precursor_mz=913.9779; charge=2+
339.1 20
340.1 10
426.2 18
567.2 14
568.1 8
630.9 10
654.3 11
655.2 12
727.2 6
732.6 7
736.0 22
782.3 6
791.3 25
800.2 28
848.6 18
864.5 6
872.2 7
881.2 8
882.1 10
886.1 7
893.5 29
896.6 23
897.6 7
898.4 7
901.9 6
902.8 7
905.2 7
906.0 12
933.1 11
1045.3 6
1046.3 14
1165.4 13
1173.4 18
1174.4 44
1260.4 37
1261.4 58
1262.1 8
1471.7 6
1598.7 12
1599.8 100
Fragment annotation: 567.2: y5+ | 782.3: y7+ | 1045.3: b6+ | 1260.4: b8+ | 1598.7: b11+ | 339.1: y3-H2O+ | 654.3: b3+ or y6+ | 1173.4: y10+ or b7+
Possible identities:
* [+304.2071]-GYEDYLQSPLQPL, probability 75%
* anything else, probability 25%

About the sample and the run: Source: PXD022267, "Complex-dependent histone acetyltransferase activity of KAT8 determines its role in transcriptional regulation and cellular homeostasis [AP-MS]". Source species: Homo sapiens. Anti-FLAG M2 immunoprecipitation from THP-1 lysates, on-bead LysC/trypsin digestion, TMTpro 16-plex labelling, high-pH reversed-phase fractionation into superfractions; nanoAcquity UPLC, 50 cm EasySpray column, Orbitrap Fusion Lumos SPS-MS3. Digestion was done with trypsin. The measurements used Orbitrap Fusion Lumos as the mass spectrometer and CID for fragmentation. MS2 resolution: low (0.5 m/z tolerance).